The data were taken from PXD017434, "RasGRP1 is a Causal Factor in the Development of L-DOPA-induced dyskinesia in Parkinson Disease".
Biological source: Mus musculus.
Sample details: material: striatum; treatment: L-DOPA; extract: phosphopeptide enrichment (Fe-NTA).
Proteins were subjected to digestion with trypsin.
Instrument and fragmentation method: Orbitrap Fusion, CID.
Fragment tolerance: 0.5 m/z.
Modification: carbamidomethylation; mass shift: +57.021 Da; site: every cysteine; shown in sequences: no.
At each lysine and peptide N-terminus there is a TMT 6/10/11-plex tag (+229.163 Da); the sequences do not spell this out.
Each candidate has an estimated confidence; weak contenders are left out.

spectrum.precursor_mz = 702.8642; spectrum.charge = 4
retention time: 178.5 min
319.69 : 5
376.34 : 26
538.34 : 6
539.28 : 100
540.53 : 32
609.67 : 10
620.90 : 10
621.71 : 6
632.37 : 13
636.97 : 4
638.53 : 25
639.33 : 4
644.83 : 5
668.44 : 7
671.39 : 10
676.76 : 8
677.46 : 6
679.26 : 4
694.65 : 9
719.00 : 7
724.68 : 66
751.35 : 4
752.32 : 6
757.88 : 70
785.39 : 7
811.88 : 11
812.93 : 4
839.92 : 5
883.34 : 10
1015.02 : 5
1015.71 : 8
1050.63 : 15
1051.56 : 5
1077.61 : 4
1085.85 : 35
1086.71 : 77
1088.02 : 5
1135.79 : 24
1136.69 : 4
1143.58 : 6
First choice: IGS[Phospho]TTNPFLDIPHDPNAAVYK, 50% / IGST[Phospho]TNPFLDIPHDPNAAVYK, 25% / IGSTT[Phospho]NPFLDIPHDPNAAVYK, 10%
These differ only in where the modification sits.
From protein: PH and SEC7 domain-containing protein 3 (Psd3, Q2PFD7) | Location: 757-777
Ion assignments, assuming the first: 539.28 -> y2 or a3, 1085.85 -> b18(2+), 376.34 -> y1, 638.53 -> y3, 1135.79 -> b19(2+), 1050.63 -> b17(2+), 883.34 -> b6, 620.90 -> b9(2+), 668.44 -> b4, 319.69 -> y3(2+), 1015.02 -> b16(2+), 751.35 -> b5-H2O